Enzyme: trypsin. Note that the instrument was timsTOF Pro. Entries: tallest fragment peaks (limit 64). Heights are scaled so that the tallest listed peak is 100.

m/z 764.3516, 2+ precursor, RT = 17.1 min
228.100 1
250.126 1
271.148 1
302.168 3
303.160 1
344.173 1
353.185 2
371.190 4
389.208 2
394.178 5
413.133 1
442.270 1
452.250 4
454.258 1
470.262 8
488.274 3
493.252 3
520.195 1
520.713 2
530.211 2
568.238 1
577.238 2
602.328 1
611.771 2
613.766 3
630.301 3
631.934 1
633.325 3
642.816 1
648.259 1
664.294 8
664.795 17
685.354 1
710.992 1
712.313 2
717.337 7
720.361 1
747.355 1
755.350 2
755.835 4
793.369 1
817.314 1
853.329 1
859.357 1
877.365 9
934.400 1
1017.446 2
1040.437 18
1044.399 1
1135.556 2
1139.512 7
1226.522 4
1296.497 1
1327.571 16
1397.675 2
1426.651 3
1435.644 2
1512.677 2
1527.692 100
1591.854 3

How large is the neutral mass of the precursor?
1526.689 Da = 2 × (m/z − 1.00728).

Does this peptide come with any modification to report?
Yes. On the peptide: carbamidomethylation on C7 and carbamidomethylation on C11.

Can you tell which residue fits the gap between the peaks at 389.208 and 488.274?
gap=99.066; residue=valine (V); residue mass=99.068

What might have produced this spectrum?
  TVTSVYC[Carbamidomethyl]SHVC[Carbamidomethyl]SK | 0.99

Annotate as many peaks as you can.
1527.692 is precursor+; 1040.437 is y8+; 1327.571 is y11+; 877.365 is y7+; 664.294 is y11++; 470.262 is b5-H2O+; 1139.512 is y9+; 717.337 is y6+; 394.178 is y3+; 755.835 is precursor-NH3++; 1226.522 is y10+; 371.190 is b4-H2O+; 633.325 is b6-H2O+; 1426.651 is y12+; 488.274 is b5+; 613.766 is y10++; 302.168 is b3+; 630.301 is y5+; 493.252 is y4+; 520.713 is y8++; 1017.446 is b9-H2O+; 755.350 is precursor-H2O++; 389.208 is b4+; 859.357 is y7-H2O+; 793.369 is b7-H2O+